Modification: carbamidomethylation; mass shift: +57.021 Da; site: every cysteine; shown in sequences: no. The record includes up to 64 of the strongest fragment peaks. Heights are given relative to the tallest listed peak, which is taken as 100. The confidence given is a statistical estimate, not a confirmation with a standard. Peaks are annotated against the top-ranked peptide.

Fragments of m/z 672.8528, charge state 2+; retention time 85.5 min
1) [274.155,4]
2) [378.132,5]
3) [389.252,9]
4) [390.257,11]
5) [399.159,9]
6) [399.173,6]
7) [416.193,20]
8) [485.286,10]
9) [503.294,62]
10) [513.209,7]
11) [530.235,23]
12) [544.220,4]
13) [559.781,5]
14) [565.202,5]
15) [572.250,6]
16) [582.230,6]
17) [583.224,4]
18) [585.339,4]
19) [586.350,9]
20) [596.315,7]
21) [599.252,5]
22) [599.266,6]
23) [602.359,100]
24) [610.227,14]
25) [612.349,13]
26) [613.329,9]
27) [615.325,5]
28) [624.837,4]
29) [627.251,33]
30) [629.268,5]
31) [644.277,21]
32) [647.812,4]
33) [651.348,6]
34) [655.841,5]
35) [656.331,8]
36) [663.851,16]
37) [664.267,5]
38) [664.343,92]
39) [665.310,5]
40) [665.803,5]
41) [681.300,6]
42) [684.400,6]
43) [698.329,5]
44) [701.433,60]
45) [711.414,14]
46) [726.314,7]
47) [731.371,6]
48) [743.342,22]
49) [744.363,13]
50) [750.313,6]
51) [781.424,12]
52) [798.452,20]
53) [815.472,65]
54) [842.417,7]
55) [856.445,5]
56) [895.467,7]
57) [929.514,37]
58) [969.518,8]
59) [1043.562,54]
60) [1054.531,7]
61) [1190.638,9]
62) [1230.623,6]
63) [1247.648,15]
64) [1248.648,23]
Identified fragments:
- 389.25: y3
- 503.29: y4
- 602.36: y5
- 701.43: y6
- 815.47: y7
- 929.51: y8
- 1043.56: y9
- 1190.64: y10
- 1247.65: y11
- 416.19: b4
- 530.24: b5
- 644.28: b6
- 743.34: b7
- 842.42: b8
- 485.29: y4-H2O
- 585.34: y5-NH3
- 684.40: y6-NH3
- 798.45: y7-NH3
- 1230.62: y11-NH3
- 615.33: y11-H2O^2
- 399.17: b4-NH3
- 513.21: b5-NH3
- 627.25: b6-NH3
- 726.31: b7-NH3
- 274.16: a3
- 663.85: parent-H2O^2
- 664.34: parent-NH3^2
- 1248.65: y11 M+1
Suggested sequence: PGFNNNVVNTLR 0.99
Mods: none; Theoretical neutral mass: 1343.6946 Da; Precursor mass error: -2.6 ppm; Peptide ends: one end was not made by the enzyme

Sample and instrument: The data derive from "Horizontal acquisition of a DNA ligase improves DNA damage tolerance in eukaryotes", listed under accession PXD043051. Organism: Adineta vaga. Conditions of this sample: material: whole animal soluble protein extract. Proteins were subjected to digestion with trypsin. The instrument used was timsTOF Pro.